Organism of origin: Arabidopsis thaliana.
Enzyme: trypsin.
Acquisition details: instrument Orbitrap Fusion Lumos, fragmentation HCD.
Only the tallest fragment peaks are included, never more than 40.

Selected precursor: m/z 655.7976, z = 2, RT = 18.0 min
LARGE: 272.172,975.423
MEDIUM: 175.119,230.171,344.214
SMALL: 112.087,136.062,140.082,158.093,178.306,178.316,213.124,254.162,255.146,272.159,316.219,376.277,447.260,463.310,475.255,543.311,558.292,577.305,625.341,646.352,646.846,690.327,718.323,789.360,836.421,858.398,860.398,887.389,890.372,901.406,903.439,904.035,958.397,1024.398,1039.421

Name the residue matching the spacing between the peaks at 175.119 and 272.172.
Gap of 97.053 observed, consistent with residue mass 97.053 for proline (P).

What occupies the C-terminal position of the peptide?
Arginine (R).

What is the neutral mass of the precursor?
With 1.00728 as the proton mass, (m/z − 1.00728) × 2 = 1309.581 Da.

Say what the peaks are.
- 112.087: imm. R-NH3
- 158.093: y1-NH3
- 175.119: y1
- 230.171: intact tag
- 254.162: y2-H2O
- 255.146: y2-NH3
- 272.172: y2
- 316.219: a1
- 344.214: b1
- 447.260: a2
- 475.255: b2
- 558.292: b3-CH4SO
- 718.323: b4-CH4SO
- 789.360: b5-CH4SO
- 860.398: b6-CH4SO
- 975.423: b7-CH4SO
- 1039.421: b7

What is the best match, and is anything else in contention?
{"(tmt)-NMM(ox)C(cam)AADPR": "98%"}

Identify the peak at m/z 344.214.
That's b1 at m/z 344.214, in other words the first residue (N), charge 1+.

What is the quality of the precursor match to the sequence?
The error is +2.0 ppm, given a calculated m/z of 655.7963.

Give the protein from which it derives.
Tubulin beta-4 chain (TUBB4, P24636), residues 298 to 306; the same sequence is also encoded elsewhere (other genes: 14).